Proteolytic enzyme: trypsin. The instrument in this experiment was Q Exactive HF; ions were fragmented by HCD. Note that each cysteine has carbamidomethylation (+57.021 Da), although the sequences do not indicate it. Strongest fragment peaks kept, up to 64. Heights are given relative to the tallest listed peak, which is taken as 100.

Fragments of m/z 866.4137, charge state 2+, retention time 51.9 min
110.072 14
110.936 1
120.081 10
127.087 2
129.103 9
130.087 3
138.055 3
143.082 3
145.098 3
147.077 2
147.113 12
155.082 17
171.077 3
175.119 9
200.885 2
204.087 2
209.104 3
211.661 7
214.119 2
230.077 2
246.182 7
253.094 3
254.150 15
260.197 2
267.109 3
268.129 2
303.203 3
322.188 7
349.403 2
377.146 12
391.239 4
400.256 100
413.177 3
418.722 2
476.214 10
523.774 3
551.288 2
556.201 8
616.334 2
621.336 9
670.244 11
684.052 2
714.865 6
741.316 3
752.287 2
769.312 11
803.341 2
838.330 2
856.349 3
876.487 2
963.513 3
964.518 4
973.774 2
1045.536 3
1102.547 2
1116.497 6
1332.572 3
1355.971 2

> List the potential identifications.
SSEHDNVSFITDPGVK [almost certain]

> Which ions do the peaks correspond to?
147.113 y(1) +K; 246.182 y(2) +V; 303.203 y(3) +G; 400.256 y(4) +P; 616.334 y(6) +TD; 876.487 y(8) +FI; 963.513 y(9) +S; 714.865 y(13)^2; 556.201 b(5); 670.244 b(6) +N; 769.312 b(7) +V; 856.349 b(8) +S; 1116.497 b(10) +FI; 1332.572 b(12) +TD; 129.103 y(1)-H2O; 130.087 y(1)-NH3; 752.287 b(7)-NH3; 838.330 b(8)-H2O; 147.077 a(2); 741.316 a(7); 127.087 internal-PG-CO; 155.082 internal-PG; 214.119 internal-NV; 230.077 internal-DN; 253.094 internal-HD; 254.150 internal-PGV; 267.109 internal-EH; 110.072 imm. H; 120.081 imm. F; 964.518 y(9) isotope

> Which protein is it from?
Heat shock 70 kDa protein 12A (HSPA12A, O43301), residues 604 to 619.

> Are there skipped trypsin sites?
Zero.